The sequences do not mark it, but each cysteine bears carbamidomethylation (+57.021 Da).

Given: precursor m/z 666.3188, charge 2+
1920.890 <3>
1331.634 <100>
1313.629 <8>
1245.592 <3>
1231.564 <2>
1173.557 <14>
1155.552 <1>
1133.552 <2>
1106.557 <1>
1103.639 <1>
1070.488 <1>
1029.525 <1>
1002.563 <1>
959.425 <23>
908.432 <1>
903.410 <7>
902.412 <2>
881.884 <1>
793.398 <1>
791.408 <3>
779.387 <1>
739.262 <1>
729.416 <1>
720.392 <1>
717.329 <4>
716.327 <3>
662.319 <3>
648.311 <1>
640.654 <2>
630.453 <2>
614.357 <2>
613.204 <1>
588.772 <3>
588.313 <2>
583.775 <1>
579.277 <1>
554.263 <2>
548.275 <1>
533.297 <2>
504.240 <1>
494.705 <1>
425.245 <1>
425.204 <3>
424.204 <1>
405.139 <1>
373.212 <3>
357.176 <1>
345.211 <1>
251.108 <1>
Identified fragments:
425.204: y3 +YDK
716.327: y5 +YQ
902.412: y6 +W
959.425: y7 +G
1173.557: y8 +K[hydroxyisobutyryl]
373.212: b3 +TGK[hydroxyisobutyryl]
779.387: b6 +GWY
1070.488: b8 +QY
1155.552: y8-H2O
345.211: a3
1331.634: precursor
Best match: TGK[hydroxyisobutyryl]GWYQYDK
Assignment confidence: 90%
Mods: hydroxyisobutyrylation on K3; Formula: C62H86N14O19; Mass error: +2.8 ppm; Bonds covered: 7 of 9; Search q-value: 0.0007; Neutral mass: 1330.623 Da

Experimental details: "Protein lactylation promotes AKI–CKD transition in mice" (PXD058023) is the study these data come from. Species: Mus musculus. Sample conditions: material: kidney. Digestion of the proteins employed trypsin. Acquisition was done on timsTOF Pro. The software merged each recognised isotope cluster into one peak at charge 1.